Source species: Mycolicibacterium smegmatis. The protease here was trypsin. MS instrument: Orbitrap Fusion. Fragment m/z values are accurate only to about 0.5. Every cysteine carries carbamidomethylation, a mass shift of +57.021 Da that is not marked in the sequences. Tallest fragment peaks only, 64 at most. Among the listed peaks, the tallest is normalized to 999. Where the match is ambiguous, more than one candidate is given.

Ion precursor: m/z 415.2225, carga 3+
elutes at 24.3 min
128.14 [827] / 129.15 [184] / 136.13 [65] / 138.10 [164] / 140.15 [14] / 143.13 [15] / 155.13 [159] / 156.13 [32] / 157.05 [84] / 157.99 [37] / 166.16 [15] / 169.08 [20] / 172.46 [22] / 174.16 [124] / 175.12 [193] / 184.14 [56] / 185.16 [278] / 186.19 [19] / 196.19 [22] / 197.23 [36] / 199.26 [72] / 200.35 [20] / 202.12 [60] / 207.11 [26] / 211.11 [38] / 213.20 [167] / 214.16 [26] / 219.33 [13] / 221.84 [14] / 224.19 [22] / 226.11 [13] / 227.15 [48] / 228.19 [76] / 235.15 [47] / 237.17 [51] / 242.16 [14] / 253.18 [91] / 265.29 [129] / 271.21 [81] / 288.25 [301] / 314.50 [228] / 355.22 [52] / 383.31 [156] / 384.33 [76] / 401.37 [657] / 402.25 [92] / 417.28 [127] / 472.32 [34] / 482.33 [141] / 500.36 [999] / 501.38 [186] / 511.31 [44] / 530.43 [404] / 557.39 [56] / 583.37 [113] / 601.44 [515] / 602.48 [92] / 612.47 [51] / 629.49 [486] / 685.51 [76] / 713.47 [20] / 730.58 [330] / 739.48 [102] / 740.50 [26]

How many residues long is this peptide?
12 residues.

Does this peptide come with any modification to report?
No modification to report.

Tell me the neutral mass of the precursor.
1242.646 Da [(m/z − 1.00728) × 3].

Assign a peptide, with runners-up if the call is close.
  EIAEEAGTAKPK: 0.98

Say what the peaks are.
y6 = 601.44 | y2-NH3 = 227.15 | y3-NH3 = 355.22 | y6-H2O = 583.37 | y8^2 or b8^2 = 401.37 | y6 13C = 602.48

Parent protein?
Transcriptional regulator, TetR family (MSMEI_0999, I7FAZ6), residues 53 to 64.

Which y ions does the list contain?
y6.